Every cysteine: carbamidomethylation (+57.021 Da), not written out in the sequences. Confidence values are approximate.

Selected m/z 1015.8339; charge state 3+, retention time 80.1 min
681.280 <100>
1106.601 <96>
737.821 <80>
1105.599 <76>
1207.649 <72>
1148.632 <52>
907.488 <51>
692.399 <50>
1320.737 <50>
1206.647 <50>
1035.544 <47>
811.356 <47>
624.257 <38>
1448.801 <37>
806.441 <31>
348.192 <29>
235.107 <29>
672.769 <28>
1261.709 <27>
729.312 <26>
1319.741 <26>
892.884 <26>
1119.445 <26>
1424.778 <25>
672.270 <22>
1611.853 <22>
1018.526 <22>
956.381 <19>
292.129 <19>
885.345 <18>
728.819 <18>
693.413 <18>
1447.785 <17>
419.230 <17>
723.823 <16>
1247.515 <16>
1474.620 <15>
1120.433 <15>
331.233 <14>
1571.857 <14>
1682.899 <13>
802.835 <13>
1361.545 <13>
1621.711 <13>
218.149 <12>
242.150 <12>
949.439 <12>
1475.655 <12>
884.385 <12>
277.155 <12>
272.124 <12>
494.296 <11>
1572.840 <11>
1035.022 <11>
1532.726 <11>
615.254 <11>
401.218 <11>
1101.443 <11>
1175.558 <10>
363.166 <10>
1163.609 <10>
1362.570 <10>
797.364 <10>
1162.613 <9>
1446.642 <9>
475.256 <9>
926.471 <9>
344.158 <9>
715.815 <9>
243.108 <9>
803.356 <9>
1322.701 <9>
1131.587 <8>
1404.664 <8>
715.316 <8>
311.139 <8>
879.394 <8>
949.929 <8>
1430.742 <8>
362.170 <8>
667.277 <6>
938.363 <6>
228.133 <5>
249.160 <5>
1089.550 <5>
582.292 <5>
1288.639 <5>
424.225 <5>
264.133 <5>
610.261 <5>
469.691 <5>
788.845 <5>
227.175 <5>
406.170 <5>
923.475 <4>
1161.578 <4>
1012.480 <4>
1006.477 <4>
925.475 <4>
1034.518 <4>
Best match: ESHDRMEAYQNLFYLLQTNPTYLAK
Reliability: 99%
PTMs: none | Theoretical neutral mass: 3044.4702 Da | Error: +3.2 ppm | Share of listed intensity explained: 59% | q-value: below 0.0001 | Protein match: Ras GTPase-activating-like protein IQGAP1 (DPMN_106592, A0A9D4K591) | Protein positions: 1086-1110 | Species: Dreissena polymorpha | Precursor neutral mass: 3044.480 Da | Order not fixed by the main ion series: E1-E7, P20-T21, A24-K25
Interpreted peaks: 218.149 y2 +AK; 331.233 y3 +L; 494.296 y4 +Y; 692.399 y6 +PT; 806.441 y7 +N; 907.488 y8 +T; 1035.544 y9 +Q; 1148.632 y10 +L; 1261.709 y11 +L; 1424.778 y12 +Y; 1571.857 y13 +F; 885.345 b7; 956.381 b8 +A; 1119.445 b9 +Y; 1247.515 b10 +Q; 624.257 b10^2; 1361.545 b11 +N; 681.280 b11^2; 1474.620 b12 +L; 737.821 b12^2; 1621.711 b13 +F; 811.356 b13^2; 892.884 b14^2 +Y; 949.439 b15^2 +L; 1018.526 y9-17; 1131.587 y10-17; 938.363 b8-18; 469.691 b8-18^2; 1101.443 b9-18; 615.254 b10-18^2; 672.270 b11-18^2; 672.769 b11-17^2; 728.819 b12-18^2; 729.312 b12-17^2; 802.835 b13-17^2; 884.385 b14-17^2; 1446.642 a12; 227.175 internal-LL; 228.133 internal-NL; 235.107 internal-AY; 242.150 internal-LQ; 243.108 internal-QN; 249.160 internal-YL-28; 264.133 internal-YQ-28; 277.155 internal-YL; 292.129 internal-YQ; 311.139 internal-FY; 344.158 internal-QTN; 348.192 internal-YLA; 362.170 internal-PTY; 363.166 internal-AYQ; 406.170 internal-YQN; 424.225 internal-LFY; 475.256 internal-PTYL

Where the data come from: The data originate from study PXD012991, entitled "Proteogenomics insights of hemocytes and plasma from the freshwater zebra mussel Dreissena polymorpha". The sample originates from Dreissena polymorpha. Cleaved with trypsin. Source instrument: Q Exactive.